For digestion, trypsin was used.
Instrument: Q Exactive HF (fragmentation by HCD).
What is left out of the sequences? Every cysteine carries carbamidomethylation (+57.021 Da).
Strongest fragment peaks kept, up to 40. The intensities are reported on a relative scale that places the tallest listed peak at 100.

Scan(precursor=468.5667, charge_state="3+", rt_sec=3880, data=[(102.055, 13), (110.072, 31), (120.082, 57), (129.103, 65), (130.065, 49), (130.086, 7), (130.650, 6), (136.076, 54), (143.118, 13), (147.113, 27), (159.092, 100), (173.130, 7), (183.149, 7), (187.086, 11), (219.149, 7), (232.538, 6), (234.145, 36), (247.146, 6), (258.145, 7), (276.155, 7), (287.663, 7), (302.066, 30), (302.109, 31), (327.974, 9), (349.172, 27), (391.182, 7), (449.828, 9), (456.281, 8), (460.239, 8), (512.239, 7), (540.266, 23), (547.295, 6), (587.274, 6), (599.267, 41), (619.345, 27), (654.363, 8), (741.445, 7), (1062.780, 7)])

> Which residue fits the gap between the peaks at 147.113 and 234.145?
With a residue mass of 87.032, serine (S) matches the gap of 87.032.

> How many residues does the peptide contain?
11 amino acid residues.

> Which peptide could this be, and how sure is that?
KVLDYWSYDSK (99%)

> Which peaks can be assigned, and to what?
* 129.10 = y1-H2O
* 130.09 = y1-NH3
* 136.08 = immonium Y
* 147.11 = y1
* 159.09 = immonium W
* 234.15 = y2
* 349.17 = y3
* 456.28 = b4
* 512.24 = y4
* 599.27 = y5
* 619.35 = b5

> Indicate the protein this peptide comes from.
Ubiquitin C-terminal hydrolase 12 (UBP12, Q9FPT1), residues 183 to 193; number of other genes with the same peptide: 6.

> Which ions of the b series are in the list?
b4 and b5.

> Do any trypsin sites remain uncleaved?
1 in total, after K1.